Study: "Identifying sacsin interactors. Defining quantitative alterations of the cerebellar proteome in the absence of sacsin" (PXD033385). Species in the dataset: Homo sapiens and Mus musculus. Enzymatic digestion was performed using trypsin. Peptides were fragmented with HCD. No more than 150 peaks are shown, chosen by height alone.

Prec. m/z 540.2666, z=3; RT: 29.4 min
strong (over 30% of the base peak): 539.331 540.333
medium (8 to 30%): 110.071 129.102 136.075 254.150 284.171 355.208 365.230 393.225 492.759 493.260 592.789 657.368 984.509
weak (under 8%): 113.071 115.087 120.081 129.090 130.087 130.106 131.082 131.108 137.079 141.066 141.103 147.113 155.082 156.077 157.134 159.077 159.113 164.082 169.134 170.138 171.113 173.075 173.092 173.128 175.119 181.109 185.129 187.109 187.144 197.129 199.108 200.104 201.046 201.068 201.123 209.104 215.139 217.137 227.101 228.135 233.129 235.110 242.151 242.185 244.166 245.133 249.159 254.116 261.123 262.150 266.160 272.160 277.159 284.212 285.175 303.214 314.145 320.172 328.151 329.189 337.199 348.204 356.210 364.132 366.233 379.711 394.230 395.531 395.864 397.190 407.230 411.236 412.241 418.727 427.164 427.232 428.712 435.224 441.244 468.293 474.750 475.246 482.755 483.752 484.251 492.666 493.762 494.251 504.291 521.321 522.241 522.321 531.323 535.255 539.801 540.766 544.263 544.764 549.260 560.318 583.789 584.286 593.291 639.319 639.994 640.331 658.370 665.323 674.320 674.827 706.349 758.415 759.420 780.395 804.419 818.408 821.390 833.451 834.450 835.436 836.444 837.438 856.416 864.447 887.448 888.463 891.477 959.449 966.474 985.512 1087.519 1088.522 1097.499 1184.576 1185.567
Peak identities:
147.113 y1
303.214 y2
560.318 y4
657.368 y5
329.189 y5^2+
758.415 y6
379.711 y6^2+
984.509 y8
492.759 y8^2+
1087.519 y9
544.263 y9^2+
1184.576 y10
592.789 y10^2+
674.320 y11^2+
159.077 b2
272.160 b3
435.224 b4
129.102 y1-H2O
130.087 y1-NH3
483.752 y8-H2O^2+
535.255 y9-H2O^2+
583.789 y10-H2O^2+
141.066 b2-H2O
254.150 b3-H2O
131.082 a2
244.166 a3
407.230 a4
328.151 int. PET
364.132 int. YPC
427.164 int. PCPE
136.075 imm(Y)
130.106 y1-H2O isotope
131.108 y1-H2O 2nd isotope
137.079 imm(Y) isotope
484.251 y8-H2O^2+ isotope
493.260 y8^2+ isotope
493.762 y8^2+ 2nd isotope
544.764 y9^2+ isotope
584.286 y10-H2O^2+ isotope
593.291 y10^2+ isotope
658.370 y5 isotope
674.827 y11^2+ isotope
759.420 y6 isotope
985.512 y8 isotope
1088.522 y9 isotope
Sequence: ASLYPCPETPQERK
How sure: high
Mods: none | Molecular formula: C70H111N19O23S | Theoretical neutral mass: 1617.7821 Da | Intensity explained: 35% | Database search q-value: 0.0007 | Order not shown by the fragments: A1-S2, P7-E8, Q11-E12